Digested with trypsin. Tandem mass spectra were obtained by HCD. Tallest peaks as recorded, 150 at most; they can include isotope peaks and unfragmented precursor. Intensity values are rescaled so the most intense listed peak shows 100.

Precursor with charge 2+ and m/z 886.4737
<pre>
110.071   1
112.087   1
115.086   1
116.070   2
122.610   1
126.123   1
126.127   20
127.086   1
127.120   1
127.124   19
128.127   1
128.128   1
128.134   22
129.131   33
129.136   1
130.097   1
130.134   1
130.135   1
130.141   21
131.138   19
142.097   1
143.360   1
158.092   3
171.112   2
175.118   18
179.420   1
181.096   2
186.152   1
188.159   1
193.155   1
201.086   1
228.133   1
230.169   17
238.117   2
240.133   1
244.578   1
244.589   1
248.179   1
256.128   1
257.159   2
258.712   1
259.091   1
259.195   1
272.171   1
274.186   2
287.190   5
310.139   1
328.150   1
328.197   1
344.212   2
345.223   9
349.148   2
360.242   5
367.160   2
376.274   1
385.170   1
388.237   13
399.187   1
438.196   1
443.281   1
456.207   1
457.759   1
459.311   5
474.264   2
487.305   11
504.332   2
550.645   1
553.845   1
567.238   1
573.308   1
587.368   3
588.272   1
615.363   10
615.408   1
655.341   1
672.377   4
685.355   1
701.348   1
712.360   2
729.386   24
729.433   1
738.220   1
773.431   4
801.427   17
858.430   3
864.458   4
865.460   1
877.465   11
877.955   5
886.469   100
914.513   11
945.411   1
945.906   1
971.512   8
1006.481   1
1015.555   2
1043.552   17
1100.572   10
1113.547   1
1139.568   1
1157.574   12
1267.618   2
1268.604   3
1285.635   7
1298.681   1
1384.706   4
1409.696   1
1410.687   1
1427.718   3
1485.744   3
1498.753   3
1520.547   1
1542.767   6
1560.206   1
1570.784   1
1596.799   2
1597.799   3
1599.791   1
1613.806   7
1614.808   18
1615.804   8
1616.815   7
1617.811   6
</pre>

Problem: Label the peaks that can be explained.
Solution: 175.118: y1 +R, 274.186: y2 +V, 345.223: y3 +A, 474.264: y4 +E, 729.386: y7 +GPT, 858.430: y8 +E, 971.512: y9 +L, 1157.574: y11 +GE, 1285.635: y12 +Q, 1384.706: y13 +V, 1485.744: y14 +T, 287.190: b1 +(tmt)-G, 388.237: b2 +T, 487.305: b3 +V, 615.363: b4 +Q, 801.427: b6 +GE, 914.513: b7 +L, 1043.552: b8 +E, 1100.572: b9 +G, 1298.681: b11 +PT, 1427.718: b12 +E, 1498.753: b13 +A, 158.092: y1-NH3, 257.159: y2-NH3, 328.197: y3-NH3, 655.341: y6-NH3, 712.360: y7-NH3, 1139.568: y11-H2O, 1267.618: y12-H2O, 1268.604: y12-NH3, 1409.696: b12-H2O, 259.195: a1, 360.242: a2, 459.311: a3, 587.368: a4, 773.431: a6, 1015.555: a8, 877.465: prec-H2O^2, 877.955: prec-NH3^2, 886.469: prec^2, 171.112: int. AV, 201.086: int. EA, 228.133: int. VQ, 238.117: int. GPT-H2O, 256.128: int. GPT, 310.139: int. PTE-H2O, 328.150: int. PTE, 385.170: int. EGPT, 399.187: int. PTEA, 112.087: R-NH3 immonium, 230.169: whole tag, 126.123: tag reporter, 126.127: tag reporter, 127.120: tag reporter, 127.124: tag reporter, 128.127: tag reporter, 128.128: tag reporter, 128.134: tag reporter, 129.131: tag reporter, 129.136: tag reporter, 130.134: tag reporter, 130.135: tag reporter, 130.141: tag reporter, 131.138: tag reporter

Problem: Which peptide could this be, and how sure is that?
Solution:
1. (tmt)-GTVQGELEGPTEAVR [99%]

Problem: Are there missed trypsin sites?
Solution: It has none.

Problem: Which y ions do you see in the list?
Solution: y1, y2, y3, y4, y7, y8, y9, y11, y12, y13 and y14.

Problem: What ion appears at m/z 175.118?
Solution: The peak at m/z 175.118 is y1: the last residue (R), charge 1+.

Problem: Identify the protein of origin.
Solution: acylphosphatase (CHLRE_12g541850v5, A0A2K3D6U7), residues 45 to 59.